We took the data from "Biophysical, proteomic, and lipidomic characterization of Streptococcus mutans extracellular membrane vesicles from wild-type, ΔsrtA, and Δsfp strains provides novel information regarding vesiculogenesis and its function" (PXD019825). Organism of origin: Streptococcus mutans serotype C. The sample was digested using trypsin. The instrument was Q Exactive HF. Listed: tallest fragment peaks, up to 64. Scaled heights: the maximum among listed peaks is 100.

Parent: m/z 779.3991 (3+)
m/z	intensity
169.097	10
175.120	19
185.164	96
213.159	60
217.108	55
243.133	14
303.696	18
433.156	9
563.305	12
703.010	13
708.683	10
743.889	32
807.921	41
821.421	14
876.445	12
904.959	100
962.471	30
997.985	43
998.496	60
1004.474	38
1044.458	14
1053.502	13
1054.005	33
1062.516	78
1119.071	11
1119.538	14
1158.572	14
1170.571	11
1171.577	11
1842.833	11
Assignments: y1 175.12 | a2 185.16 | b2 213.16 | internal LE 243.13 | y18(3+) 708.68 | y12(2+) 743.89 | y13(2+) 807.92 | y7-NH3 821.42 | y14(2+) 876.45 | y15(2+) 904.96 | y16(2+) 962.47 | y17(2+) 997.99 | y18-H2O(2+) 1053.50 | y18-NH3(2+) 1054.01 | y18(2+) 1062.52 | y19(2+) 1119.07 | y10-NH3 1170.57 | y10-NH3 M+1 1171.58
Peptide call: VLEADGHQWISYVSYSGIRR
Reliability: 90%
Alternatives: none
Molecular formula: C105H158N30O31
Precursor mass error: +1.9 ppm
Cleavages seen: 9 of 19
Order not shown by the fragments: W9-R19